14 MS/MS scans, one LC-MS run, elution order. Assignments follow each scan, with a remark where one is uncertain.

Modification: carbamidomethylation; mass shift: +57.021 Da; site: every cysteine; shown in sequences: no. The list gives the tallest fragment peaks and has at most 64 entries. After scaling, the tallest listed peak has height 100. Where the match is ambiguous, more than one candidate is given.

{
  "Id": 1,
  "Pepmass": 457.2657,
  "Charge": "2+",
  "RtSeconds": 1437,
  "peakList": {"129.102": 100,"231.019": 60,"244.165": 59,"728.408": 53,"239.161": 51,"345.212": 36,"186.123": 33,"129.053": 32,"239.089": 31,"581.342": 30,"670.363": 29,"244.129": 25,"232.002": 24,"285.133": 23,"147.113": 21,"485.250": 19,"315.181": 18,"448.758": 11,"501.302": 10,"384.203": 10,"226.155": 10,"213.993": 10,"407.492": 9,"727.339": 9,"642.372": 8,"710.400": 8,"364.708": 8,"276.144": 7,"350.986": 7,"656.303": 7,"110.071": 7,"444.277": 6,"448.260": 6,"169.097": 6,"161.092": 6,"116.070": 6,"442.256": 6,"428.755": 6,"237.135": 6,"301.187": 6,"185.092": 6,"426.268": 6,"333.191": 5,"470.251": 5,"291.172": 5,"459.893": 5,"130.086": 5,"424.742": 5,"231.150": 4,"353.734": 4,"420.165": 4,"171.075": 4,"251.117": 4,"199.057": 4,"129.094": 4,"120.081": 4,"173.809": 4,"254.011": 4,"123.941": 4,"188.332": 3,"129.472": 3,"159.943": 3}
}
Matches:
1) GKFHVTPK (confidence 99%)
Share of listed intensity explained: 59%; Neutral mass: 912.517 Da
Peak identities: 147.11 (y1); 244.17 (y2); 345.21 (y3); 444.28 (y4); 581.34 (y5); 291.17 (y5 2+); 728.41 (y6); 364.71 (y6 2+); 428.76 (y7 2+); 186.12 (b2); 333.19 (b3); 470.25 (b4); 670.36 (b6); 129.10 (y1-H2O); 130.09 (y1-NH3); 226.16 (y2-H2O); 426.27 (y4-H2O); 710.40 (y6-H2O); 169.10 (b2-NH3); 315.18 (b3-H2O); 442.26 (a4); 642.37 (a6); 448.26 (parent-H2O 2+); 237.14 (HV internal); 285.13 (FH internal); 384.20 (FHV internal); 485.25 (FHVT internal); 110.07 (H immonium); 120.08 (F immonium)

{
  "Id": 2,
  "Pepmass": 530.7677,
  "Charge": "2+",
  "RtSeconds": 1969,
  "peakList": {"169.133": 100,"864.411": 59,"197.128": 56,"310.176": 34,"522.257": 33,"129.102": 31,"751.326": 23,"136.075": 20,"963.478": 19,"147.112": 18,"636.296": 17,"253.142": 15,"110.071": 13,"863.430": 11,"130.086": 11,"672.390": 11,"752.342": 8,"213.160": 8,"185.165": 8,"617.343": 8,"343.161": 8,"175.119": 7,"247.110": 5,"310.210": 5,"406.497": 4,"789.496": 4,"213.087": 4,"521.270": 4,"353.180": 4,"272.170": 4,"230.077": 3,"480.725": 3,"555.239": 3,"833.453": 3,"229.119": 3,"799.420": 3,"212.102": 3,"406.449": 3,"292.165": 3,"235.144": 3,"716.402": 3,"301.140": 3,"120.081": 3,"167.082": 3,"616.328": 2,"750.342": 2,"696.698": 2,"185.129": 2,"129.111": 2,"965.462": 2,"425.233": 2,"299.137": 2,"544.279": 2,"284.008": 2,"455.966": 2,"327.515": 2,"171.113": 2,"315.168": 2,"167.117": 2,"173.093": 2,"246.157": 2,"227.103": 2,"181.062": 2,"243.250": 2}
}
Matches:
1) PVIDNPN(+0.98)YK (confidence 95%)
Share of listed intensity explained: 74%; Neutral mass: 1059.521 Da
Peak identities: 147.11 (y1); 310.18 (y2); 522.26 (y4); 636.30 (y5); 751.33 (y6); 864.41 (y7); 963.48 (y8); 197.13 (b2); 310.21 (b3); 425.23 (b4); 129.10 (y1-H2O); 130.09 (y1-NH3); 292.17 (y2-H2O); 521.27 (b5-H2O); 169.13 (a2); 185.17 (VI-CO internal); 212.10 (NP internal); 213.09 (PN(+0.98) internal); 213.16 (VI internal); 229.12 (ID internal); 230.08 (DN internal); 343.16 (IDN internal); 136.08 (Y immonium)

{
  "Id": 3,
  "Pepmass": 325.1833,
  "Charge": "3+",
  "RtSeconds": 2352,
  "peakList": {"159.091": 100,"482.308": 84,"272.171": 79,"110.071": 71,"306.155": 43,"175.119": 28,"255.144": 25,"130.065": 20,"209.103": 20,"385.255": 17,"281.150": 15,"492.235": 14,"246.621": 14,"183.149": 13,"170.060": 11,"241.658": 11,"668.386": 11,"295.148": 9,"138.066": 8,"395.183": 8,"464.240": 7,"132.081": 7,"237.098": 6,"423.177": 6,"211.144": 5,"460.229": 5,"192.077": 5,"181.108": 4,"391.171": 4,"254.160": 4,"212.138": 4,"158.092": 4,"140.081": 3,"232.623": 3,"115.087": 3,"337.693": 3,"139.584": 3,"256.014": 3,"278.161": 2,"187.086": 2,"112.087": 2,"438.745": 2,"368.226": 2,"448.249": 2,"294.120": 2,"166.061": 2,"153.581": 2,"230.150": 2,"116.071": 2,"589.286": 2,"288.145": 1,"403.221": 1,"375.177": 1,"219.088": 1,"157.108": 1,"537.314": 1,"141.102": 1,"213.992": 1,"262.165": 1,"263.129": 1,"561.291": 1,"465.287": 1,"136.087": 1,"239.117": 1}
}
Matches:
1) PAHWPLPR (confidence 99%)
Share of listed intensity explained: 81%; Neutral mass: 972.528 Da
Peak identities: 175.12 (y1); 272.17 (y2); 385.26 (y3); 482.31 (y4); 241.66 (y4 2+); 668.39 (y5); 438.75 (y7 2+); 306.16 (b3); 153.58 (b3 2+); 492.24 (b4); 246.62 (b4 2+); 589.29 (b5); 295.15 (b5 2+); 157.11 (y1-H2O); 158.09 (y1-NH3); 254.16 (y2-H2O); 255.14 (y2-NH3); 368.23 (y3-NH3); 288.15 (b3-H2O); 141.10 (a2); 278.16 (a3); 464.24 (a4); 561.29 (a5); 181.11 (AH-CO internal); 183.15 (PL-CO internal); 209.10 (AH internal); 211.14 (PL internal); 395.18 (AHW internal); 110.07 (H immonium); 112.09 (R-NH3 immonium); 159.09 (W immonium)

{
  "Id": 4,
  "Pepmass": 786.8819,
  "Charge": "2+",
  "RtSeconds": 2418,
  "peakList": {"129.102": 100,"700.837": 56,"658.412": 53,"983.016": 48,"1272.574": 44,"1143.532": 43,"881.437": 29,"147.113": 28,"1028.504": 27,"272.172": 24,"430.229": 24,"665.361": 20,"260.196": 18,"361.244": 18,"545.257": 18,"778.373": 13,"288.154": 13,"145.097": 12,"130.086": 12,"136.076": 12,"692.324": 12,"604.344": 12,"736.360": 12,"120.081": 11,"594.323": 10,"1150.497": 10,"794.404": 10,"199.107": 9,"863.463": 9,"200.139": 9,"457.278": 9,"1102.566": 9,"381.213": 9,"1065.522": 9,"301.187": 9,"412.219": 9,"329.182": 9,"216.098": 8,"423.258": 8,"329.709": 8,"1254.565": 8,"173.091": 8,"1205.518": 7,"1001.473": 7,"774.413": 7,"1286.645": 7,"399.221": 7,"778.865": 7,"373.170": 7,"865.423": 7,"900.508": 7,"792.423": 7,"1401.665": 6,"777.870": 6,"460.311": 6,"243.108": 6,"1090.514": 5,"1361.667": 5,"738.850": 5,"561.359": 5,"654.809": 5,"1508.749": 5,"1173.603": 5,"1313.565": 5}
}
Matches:
1) TAKEDFSEAGNYLK (confidence 99%)
Share of listed intensity explained: 63%; Neutral mass: 1571.749 Da
Peak identities: 147.11 (y1); 260.20 (y2); 423.26 (y3); 594.32 (y5); 665.36 (y6); 794.40 (y7); 881.44 (y8); 1028.50 (y9); 1143.53 (y10); 1272.57 (y11); 700.84 (y12 2+); 736.36 (y13 2+); 173.09 (b2); 301.19 (b3); 430.23 (b4); 545.26 (b5); 692.32 (b6); 1150.50 (b11); 1313.57 (b12); 129.10 (y1-H2O); 130.09 (y1-NH3); 1254.57 (y11-H2O); 412.22 (b4-H2O); 145.10 (a2); 777.87 (parent-H2O 2+); 778.37 (parent-NH3 2+); 200.14 (AK internal); 243.11 (AGN internal); 329.18 (AKE internal); 373.17 (KED internal); 120.08 (F immonium); 136.08 (Y immonium)

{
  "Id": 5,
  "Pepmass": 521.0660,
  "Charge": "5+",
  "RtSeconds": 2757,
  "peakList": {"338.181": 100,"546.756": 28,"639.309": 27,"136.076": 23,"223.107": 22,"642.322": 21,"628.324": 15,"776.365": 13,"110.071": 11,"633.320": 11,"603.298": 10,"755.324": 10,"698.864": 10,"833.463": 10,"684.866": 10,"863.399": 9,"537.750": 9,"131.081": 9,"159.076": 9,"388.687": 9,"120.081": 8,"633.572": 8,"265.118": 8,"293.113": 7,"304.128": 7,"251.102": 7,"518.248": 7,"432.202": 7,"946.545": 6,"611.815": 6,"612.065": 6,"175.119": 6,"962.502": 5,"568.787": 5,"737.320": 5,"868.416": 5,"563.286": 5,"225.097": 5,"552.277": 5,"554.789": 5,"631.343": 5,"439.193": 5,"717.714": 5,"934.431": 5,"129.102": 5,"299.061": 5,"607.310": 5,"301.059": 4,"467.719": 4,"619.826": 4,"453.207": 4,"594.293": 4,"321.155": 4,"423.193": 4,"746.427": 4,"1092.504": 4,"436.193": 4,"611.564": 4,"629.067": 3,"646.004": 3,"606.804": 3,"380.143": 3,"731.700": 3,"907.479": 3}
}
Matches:
1) ASYESKGSRGLFILGTASHSVDYR (confidence 99%)
Share of listed intensity explained: 74%; Neutral mass: 2600.294 Da
Peak identities: 175.12 (y1); 338.18 (y2); 453.21 (y3); 552.28 (y4); 639.31 (y5); 776.37 (y6); 388.69 (y6 2+); 863.40 (y7); 432.20 (y7 2+); 934.43 (y8); 467.72 (y8 2+); 518.25 (y9 2+); 1092.50 (y10); 546.76 (y10 2+); 603.30 (y11 2+); 646.00 (y18 3+); 717.71 (y20 3+); 159.08 (b2); 568.79 (b11 2+); 642.32 (b12 2+); 698.86 (b13 2+); 321.16 (y2-NH3); 537.75 (y10-H2O 2+); 594.29 (y11-H2O 2+); 304.13 (b3-H2O); 633.32 (b12-H2O 2+); 131.08 (a2); 223.11 (SY-CO internal); 225.10 (SH internal); 251.10 (SY internal); 265.12 (YE-CO internal); 293.11 (YE internal); 380.14 (SYE internal); 439.19 (HSVD internal); 110.07 (H immonium); 120.08 (F immonium); 136.08 (Y immonium)

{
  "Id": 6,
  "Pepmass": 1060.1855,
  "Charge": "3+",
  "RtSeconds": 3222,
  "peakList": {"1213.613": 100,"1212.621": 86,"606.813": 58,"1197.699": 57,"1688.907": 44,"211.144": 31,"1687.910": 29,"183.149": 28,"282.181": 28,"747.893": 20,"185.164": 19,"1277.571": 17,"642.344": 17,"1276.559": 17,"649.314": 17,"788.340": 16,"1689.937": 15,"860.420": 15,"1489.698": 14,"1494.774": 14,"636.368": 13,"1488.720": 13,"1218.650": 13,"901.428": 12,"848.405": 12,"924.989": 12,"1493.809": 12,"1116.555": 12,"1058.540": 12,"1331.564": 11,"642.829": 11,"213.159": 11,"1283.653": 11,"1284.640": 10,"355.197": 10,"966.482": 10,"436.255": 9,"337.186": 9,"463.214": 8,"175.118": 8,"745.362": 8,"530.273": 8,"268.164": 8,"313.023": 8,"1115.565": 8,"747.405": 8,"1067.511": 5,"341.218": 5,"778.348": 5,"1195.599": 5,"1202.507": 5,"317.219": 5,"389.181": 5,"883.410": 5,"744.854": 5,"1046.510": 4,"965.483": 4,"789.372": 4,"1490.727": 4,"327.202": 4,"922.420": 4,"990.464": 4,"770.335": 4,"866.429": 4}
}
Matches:
1) LEDSSQQLGDQ(+0.98)EPLGSPLAPGPLAQSVDSNK (confidence 85%)
Share of listed intensity explained: 36%; Neutral mass: 3177.535 Da
Peak identities: 463.21 (y4); 649.31 (y6); 848.41 (y8); 1058.54 (y10); 1115.57 (y11); 1212.62 (y12); 606.81 (y12 2+); 1283.65 (y13); 642.34 (y13 2+); 1493.81 (y15); 747.41 (y15 2+); 788.34 (b7); 901.43 (b8); 1202.51 (b11); 1331.56 (b12); 1195.60 (y12-NH3); 770.34 (b7-H2O); 883.41 (b8-H2O); 268.16 (PLG internal); 282.18 (PLA internal); 355.20 (PLGS internal); 436.26 (PLAPG internal)

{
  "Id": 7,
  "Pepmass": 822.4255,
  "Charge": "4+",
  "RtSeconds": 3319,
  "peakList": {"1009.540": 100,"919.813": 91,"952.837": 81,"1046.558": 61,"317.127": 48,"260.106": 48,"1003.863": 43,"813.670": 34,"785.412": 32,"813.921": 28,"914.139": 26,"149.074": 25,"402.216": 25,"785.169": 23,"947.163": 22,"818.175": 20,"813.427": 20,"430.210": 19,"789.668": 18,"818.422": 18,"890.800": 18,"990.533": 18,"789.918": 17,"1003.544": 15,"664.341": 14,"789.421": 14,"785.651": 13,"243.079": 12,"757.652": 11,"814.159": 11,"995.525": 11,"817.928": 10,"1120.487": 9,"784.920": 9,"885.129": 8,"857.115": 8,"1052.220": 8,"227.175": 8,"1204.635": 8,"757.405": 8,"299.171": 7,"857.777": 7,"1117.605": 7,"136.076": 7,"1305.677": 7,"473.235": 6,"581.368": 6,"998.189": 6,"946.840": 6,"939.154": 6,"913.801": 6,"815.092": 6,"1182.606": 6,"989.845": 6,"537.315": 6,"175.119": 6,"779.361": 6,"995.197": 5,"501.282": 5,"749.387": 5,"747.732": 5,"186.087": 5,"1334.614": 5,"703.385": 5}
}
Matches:
1) MQGLVSTESLWQHRVESRLLRDYAPTGR picked at isotope +1 (confidence 70%)
2) MQGLVSTESLWQ(+0.98)HRVESRLLRDYAPTGR (confidence 20%)
The extra dalton could be deamidation or an isotope peak.
Neutral mass: 3285.673 Da (M+1 peak)
Peak identities for the first candidate: 175.12 (y1); 501.28 (y5); 664.34 (y6); 779.36 (y7); 857.12 (y21 3+); 890.80 (y22 3+); 919.81 (y23 3+); 990.53 (y25 3+); 1009.54 (y26 3+); 757.41 (y26 4+); 1052.22 (y27 3+); 789.42 (y27 4+); 260.11 (b2); 317.13 (b3); 430.21 (b4); 952.84 (b24 3+); 243.08 (b2-NH3); 402.22 (a4); 817.93 (parent-NH3 4+); 186.09 (QG internal); 227.18 (LL internal); 299.17 (QGL internal); 136.08 (Y immonium); 757.65 (y26 4+ isotope); 789.67 (y27 4+ isotope); 789.92 (y27 4+ 2nd isotope); 818.18 (parent-NH3 4+ isotope); 818.42 (parent-NH3 4+ 2nd isotope)

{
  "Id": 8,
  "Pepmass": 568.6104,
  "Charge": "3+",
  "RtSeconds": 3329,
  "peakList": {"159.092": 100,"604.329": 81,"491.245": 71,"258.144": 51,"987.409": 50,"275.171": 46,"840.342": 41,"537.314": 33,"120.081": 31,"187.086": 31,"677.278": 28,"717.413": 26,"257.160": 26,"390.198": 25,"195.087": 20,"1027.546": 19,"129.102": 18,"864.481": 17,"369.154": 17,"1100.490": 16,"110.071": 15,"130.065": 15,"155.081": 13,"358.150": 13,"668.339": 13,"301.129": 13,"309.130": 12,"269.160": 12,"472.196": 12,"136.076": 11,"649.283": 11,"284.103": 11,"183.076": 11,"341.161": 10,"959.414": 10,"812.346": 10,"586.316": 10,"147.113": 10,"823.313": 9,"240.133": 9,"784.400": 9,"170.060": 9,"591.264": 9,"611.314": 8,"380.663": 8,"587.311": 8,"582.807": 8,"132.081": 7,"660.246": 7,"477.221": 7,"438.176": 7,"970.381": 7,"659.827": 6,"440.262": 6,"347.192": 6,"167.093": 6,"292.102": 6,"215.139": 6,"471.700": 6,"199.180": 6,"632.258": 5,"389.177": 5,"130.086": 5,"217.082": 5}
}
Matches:
1) (-17.03)-QAWNGHYFILTDQK (confidence 99%)
Share of listed intensity explained: 84%; Neutral mass: 1702.809 Da
Peak identities: 147.11 (y1); 275.17 (y2); 390.20 (y3); 491.25 (y4); 604.33 (y5); 717.41 (y6); 864.48 (y7); 1027.55 (y8); 582.81 (y9 2+); 611.31 (y10 2+); 668.34 (y11 2+); 183.08 (b2); 369.15 (b3); 677.28 (b6); 840.34 (b7); 987.41 (b8); 1100.49 (b9); 129.10 (y1-H2O); 130.09 (y1-NH3); 257.16 (y2-H2O); 258.14 (y2-NH3); 187.09 (y3-NH3 2+); 586.32 (y5-H2O); 659.83 (y11-NH3 2+); 660.25 (b6-NH3); 823.31 (b7-NH3); 970.38 (b8-NH3); 155.08 (a2); 341.16 (a3); 649.28 (a6); 812.35 (a7); 959.41 (a8); 167.09 (GH-CO internal); 195.09 (GH internal); 215.14 (LT internal); 217.08 (TD internal); 301.13 (WN internal); 309.13 (NGH internal); 358.15 (WNG internal); 472.20 (NGHY internal); 110.07 (H immonium); 120.08 (F immonium); 136.08 (Y immonium); 159.09 (W immonium)

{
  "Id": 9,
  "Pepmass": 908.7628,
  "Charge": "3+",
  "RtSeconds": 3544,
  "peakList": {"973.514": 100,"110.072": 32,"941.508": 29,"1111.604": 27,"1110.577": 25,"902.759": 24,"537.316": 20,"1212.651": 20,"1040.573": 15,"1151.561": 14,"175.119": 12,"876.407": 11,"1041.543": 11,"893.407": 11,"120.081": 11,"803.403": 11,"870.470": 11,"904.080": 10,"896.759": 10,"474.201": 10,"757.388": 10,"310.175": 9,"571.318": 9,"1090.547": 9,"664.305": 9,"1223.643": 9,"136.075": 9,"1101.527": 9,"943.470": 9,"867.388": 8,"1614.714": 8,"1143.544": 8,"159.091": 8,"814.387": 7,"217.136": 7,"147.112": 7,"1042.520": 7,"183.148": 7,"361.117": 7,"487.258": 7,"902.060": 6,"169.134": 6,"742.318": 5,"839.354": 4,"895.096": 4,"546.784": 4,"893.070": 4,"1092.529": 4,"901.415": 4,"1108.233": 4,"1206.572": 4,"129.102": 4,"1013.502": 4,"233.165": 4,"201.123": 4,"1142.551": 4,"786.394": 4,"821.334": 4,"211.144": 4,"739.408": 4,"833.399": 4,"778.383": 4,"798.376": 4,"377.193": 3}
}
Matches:
1) (+42.01)-SVGHTEDAWQSNFLHPVIYYYR (confidence 90%)
Share of listed intensity explained: 48%; Neutral mass: 2723.267 Da
Peak identities: 175.12 (y1); 664.31 (y4); 973.51 (y7); 487.26 (y7 2+); 1110.58 (y8); 1223.64 (y9); 786.39 (y12 2+); 943.47 (y14 2+); 1151.56 (y18 2+); 839.35 (b8); 1614.71 (b14); 876.41 (b15 2+); 1092.53 (y17-NH3 2+); 1142.55 (y18-H2O 2+); 821.33 (b8-H2O); 742.32 (b13-H2O 2+); 867.39 (b15-H2O 2+); 201.12 (a2); 902.76 (parent-H2O 3+); 110.07 (H immonium); 120.08 (F immonium); 136.08 (Y immonium); 159.09 (W immonium)

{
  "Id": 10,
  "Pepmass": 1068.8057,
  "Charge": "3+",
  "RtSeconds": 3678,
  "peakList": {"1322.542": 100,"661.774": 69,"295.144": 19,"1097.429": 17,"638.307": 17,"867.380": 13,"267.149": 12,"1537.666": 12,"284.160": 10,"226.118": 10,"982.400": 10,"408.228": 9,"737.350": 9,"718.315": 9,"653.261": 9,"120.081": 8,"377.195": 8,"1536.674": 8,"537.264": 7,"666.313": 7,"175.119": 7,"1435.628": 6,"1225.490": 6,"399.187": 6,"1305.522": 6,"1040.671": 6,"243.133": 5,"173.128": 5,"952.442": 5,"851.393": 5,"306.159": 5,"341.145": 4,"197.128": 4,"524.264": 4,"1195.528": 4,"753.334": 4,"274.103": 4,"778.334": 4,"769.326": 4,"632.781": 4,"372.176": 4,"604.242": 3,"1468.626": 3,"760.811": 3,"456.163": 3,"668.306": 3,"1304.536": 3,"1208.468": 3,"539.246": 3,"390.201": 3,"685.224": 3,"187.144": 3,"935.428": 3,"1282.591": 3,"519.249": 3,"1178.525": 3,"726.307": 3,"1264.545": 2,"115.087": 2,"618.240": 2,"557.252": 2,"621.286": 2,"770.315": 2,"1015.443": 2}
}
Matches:
1) FFLEEANTN(+0.98)QSADSITLPQDDNDNFAMR (confidence 50%)
2) FFLEEANTNQ(+0.98)SADSITLPQDDNDNFAMR (confidence 45%)
Positional isomers that this scan does not fully resolve.
Neutral mass: 3203.395 Da
Peak identities for the first candidate: 175.12 (y1); 306.16 (y2); 377.20 (y3); 524.26 (y4); 638.31 (y5); 753.33 (y6); 867.38 (y7); 982.40 (y8); 1097.43 (y9); 1225.49 (y10); 1322.54 (y11); 661.77 (y11 2+); 1435.63 (y12); 718.32 (y12 2+); 1536.67 (y13); 295.14 (b2); 408.23 (b3); 666.31 (b5); 737.35 (b6); 851.39 (b7); 952.44 (b8); 1195.53 (b10); 1468.63 (b13); 621.29 (y5-NH3); 1208.47 (y10-NH3); 604.24 (y10-H2O 2+); 1304.54 (y11-H2O); 1305.52 (y11-NH3); 653.26 (y11-NH3 2+); 1264.55 (b11-H2O); 267.15 (a2); 226.12 (PQ internal); 243.13 (LE internal); 274.10 (SAD internal); 341.15 (PQD internal); 372.18 (LEE internal); 390.20 (FLE internal); 120.08 (F immonium); 1537.67 (y13 isotope)

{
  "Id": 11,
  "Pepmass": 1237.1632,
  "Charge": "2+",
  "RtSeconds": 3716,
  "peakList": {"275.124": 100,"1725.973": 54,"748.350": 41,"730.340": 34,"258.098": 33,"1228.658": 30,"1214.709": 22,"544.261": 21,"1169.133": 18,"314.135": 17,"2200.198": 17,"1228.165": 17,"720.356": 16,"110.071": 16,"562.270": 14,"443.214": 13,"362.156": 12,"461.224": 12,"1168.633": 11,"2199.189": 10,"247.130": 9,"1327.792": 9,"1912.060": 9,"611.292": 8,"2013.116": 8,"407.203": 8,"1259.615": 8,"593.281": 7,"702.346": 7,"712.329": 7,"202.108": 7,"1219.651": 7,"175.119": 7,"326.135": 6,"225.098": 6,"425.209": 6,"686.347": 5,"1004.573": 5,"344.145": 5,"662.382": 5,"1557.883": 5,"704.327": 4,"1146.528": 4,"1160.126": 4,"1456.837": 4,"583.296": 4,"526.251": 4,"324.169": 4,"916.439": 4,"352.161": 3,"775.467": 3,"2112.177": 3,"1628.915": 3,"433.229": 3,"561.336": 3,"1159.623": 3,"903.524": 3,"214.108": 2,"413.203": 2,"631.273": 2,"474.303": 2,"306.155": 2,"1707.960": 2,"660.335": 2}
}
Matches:
1) HHSVTWPATELPITQLTSSIVR (confidence 99%)
Share of listed intensity explained: 80%; Neutral mass: 2472.312 Da
Peak identities: 175.12 (y1); 474.30 (y4); 561.34 (y5); 662.38 (y6); 775.47 (y7); 903.52 (y8); 1004.57 (y9); 1214.71 (y11); 1327.79 (y12); 1456.84 (y13); 1557.88 (y14); 1628.92 (y15); 1725.97 (y16); 1912.06 (y17); 2013.12 (y18); 2112.18 (y19); 2199.19 (y20); 1168.63 (y21 2+); 275.12 (b2); 362.16 (b3); 461.22 (b4); 562.27 (b5); 748.35 (b6); 916.44 (b8); 1146.53 (b10); 1259.62 (b11); 1707.96 (y16-H2O); 1159.62 (y21-H2O 2+); 1160.13 (y21-NH3 2+); 344.15 (b3-H2O); 443.21 (b4-H2O); 544.26 (b5-H2O); 730.34 (b6-H2O); 247.13 (a2); 433.23 (a4); 720.36 (a6); 1228.17 (parent-H2O 2+); 1228.66 (parent-NH3 2+); 225.10 (HS internal); 306.16 (HSV-H2O internal); 324.17 (HSV internal); 110.07 (H immonium); 1169.13 (y21 2+ isotope); 2200.20 (y20 isotope)

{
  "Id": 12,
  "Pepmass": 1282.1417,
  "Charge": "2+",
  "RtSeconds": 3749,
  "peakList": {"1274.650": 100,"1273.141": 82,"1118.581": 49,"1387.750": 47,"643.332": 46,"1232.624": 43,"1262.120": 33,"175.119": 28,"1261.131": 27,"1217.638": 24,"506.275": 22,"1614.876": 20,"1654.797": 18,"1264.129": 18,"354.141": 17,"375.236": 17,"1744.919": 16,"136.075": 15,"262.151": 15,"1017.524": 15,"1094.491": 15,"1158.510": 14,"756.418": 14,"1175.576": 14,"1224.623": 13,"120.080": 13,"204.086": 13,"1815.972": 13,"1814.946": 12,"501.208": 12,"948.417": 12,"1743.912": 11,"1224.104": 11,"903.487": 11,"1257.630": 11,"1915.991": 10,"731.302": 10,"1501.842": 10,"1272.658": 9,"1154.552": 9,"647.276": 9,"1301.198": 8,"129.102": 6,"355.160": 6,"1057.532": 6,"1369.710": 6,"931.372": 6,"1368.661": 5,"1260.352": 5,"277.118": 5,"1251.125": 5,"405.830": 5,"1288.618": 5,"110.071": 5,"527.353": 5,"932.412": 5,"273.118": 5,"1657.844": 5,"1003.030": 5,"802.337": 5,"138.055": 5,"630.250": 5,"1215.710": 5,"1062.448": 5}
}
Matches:
1) (+42.01)-GNSAFETAENILGVTNFIHMLSR (confidence 90%)
Share of listed intensity explained: 70%; Neutral mass: 2562.269 Da
Peak identities: 175.12 (y1); 262.15 (y2); 375.24 (y3); 506.28 (y4); 643.33 (y5); 756.42 (y6); 903.49 (y7); 1017.52 (y8); 1118.58 (y9); 1217.64 (y10); 1274.65 (y11); 1387.75 (y12); 1614.88 (y14); 1743.91 (y15); 1814.95 (y16); 1915.99 (y17); 1175.58 (y21 2+); 1232.62 (y22 2+); 1257.63 (y11-NH3); 1224.10 (y22-NH3 2+); 354.14 (b4-H2O); 501.21 (b5-H2O); 630.25 (b6-H2O); 731.30 (b7-H2O); 802.34 (b8-H2O); 931.37 (b9-H2O); 1158.51 (b11-H2O); 273.12 (a3); 1273.14 (parent-H2O 2+); 277.12 (FE internal); 110.07 (H immonium); 120.08 (F immonium); 1744.92 (y15 isotope)

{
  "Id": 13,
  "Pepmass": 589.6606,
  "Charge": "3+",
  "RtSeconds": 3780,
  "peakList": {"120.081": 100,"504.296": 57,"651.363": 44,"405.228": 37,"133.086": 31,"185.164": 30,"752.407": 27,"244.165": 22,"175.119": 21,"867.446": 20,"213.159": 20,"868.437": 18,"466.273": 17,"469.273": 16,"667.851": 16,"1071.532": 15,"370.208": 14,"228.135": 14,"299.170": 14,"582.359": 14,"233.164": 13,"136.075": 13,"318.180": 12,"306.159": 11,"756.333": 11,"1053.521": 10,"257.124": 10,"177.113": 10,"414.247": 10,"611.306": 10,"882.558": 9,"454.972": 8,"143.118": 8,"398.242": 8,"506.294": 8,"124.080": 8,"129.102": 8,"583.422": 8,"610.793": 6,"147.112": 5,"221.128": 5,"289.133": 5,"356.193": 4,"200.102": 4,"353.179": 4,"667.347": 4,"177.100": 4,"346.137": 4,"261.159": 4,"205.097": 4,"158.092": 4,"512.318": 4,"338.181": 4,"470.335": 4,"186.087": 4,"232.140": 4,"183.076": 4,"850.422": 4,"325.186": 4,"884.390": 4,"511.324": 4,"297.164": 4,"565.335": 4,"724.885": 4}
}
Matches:
1) LVINAALGFDTFVVMR picked at isotope +1 (confidence 90%)
Share of listed intensity explained: 61%; Neutral mass: 1765.960 Da (M+1 peak)
Peak identities: 175.12 (y1); 306.16 (y2); 405.23 (y3); 504.30 (y4); 651.36 (y5); 752.41 (y6); 867.45 (y7); 1071.53 (y9); 213.16 (b2); 511.32 (b5); 582.36 (b6); 158.09 (y1-NH3); 289.13 (y2-NH3); 850.42 (y7-NH3); 1053.52 (y9-H2O); 565.34 (b6-NH3); 185.16 (a2); 186.09 (NA internal); 205.10 (GF internal); 228.14 (IN internal); 257.12 (NAA internal); 299.17 (INA internal); 318.18 (LGF internal); 370.21 (INAA internal); 398.24 (VINA internal); 120.08 (F immonium)

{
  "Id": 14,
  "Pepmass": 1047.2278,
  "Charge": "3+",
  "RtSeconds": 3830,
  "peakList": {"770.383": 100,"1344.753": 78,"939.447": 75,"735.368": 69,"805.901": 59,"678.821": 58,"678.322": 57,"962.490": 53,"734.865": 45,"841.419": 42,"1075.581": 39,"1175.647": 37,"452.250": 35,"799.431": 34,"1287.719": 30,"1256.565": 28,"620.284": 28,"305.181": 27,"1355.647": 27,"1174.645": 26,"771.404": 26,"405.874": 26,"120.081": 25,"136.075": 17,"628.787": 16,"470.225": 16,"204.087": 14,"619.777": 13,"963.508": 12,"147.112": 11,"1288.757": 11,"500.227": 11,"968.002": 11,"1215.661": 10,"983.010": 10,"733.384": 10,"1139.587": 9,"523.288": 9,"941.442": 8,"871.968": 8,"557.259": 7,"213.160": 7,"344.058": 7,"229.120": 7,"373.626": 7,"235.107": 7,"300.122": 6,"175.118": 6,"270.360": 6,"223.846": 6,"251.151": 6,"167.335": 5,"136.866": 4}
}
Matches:
1) (+42.01)-GTWNGPWVSTEVLAAAIGLVIYYLAFSAK (confidence 90%)
Share of listed intensity explained: 32%; Neutral mass: 3138.662 Da
Peak identities: 147.11 (y1); 305.18 (y3); 452.25 (y4); 523.29 (y5); 799.43 (y7); 962.49 (y8); 1075.58 (y9); 1174.65 (y10); 1287.72 (y11); 1344.75 (y12); 120.08 (F immonium); 136.08 (Y immonium); 1175.65 (y10 isotope)

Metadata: The sample is from Homo sapiens. The digestion used trypsin. The data were collected using HCD fragmentation.